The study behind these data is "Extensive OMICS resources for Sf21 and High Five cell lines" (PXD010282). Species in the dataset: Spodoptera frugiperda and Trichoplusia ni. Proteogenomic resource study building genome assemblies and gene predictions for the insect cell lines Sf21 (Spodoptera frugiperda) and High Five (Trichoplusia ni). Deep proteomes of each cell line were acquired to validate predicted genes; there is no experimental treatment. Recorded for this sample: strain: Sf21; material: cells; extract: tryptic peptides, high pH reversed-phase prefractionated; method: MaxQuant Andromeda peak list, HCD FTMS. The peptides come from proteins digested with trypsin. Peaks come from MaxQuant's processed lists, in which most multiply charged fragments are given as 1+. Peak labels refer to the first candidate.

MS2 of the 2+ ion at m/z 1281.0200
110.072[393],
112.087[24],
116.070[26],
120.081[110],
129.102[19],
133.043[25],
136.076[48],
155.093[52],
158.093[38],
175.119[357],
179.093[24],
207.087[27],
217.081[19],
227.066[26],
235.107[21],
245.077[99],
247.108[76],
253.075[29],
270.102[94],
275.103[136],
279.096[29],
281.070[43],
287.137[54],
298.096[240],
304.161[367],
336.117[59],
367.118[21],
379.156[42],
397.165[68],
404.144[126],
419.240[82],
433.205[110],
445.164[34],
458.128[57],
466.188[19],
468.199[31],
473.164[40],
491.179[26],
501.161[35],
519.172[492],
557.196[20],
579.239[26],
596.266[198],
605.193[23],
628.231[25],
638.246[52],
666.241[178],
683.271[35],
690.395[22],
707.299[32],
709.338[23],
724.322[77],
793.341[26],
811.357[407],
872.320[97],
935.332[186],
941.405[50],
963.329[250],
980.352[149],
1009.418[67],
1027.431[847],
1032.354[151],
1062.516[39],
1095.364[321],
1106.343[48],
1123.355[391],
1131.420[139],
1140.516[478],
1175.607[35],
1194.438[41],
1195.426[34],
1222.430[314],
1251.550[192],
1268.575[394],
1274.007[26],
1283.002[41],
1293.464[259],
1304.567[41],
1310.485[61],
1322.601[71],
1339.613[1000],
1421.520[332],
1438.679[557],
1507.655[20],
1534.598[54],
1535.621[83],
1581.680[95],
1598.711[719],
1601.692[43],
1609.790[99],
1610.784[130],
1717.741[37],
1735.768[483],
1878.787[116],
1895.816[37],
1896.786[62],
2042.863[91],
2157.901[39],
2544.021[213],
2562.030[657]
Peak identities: y1 (175.119), y2 (304.161), y3 (433.205), y4 (596.266), y5 (724.322), y6 (811.357), y8 (1027.431), y9 (1140.516), y10 (1268.575), y11 (1339.613), y12 (1438.679), y13 (1598.711), y14 (1735.768), y16 (2042.863), y17 (2157.901), b2 (275.103), b3 (404.144), b4 (519.172), b5 (666.241), b7 (963.329), b8 (1123.355), b9 (1222.430), b10 (1293.464), b11 (1421.520), b12 (1534.598), y1-NH3 (158.093), y2-NH3 (287.137), y4-NH3 (579.239), y5-NH3 (707.299), y6-H2O (793.341), y8-H2O (1009.418), y10-NH3 (1251.550), y13-NH3 (1581.680), y15-NH3 (1878.787), b4-H2O (501.161), b8-NH3 (1106.343), a2 (247.108), a4 (491.179), a5 (638.246), a7 (935.332), a8 (1095.364), a9 (1194.438), internal SE (217.081), internal ED-H2O (227.066), internal ED (245.077), internal C[+57.0215]H-CO (270.102), internal C[+57.0215]H (298.096), internal HC[+57.0215]V (397.165), internal FC[+57.0215]H (445.164), internal C[+57.0215]HC[+57.0215] (458.128), internal HC[+57.0215]VA (468.199), internal C[+57.0215]HC[+57.0215]V (557.196), internal FC[+57.0215]HC[+57.0215] (605.193), H immonium (110.072), R-NH3 immonium (112.087), F immonium (120.081), C(cam) immonium (133.043), Y immonium (136.076)
ID: [-17.0265]-QYEDFC[+57.0215]HC[+57.0215]VAQISESQYEER, 99%
Mods: cyclisation to pyroglutamate on the N-terminus, carbamidomethylation on C6 and carbamidomethylation on C8
Elemental formula: C108H153N29O40S2
Calculated mass: 2560.0271 Da
Intensity explained: 79%
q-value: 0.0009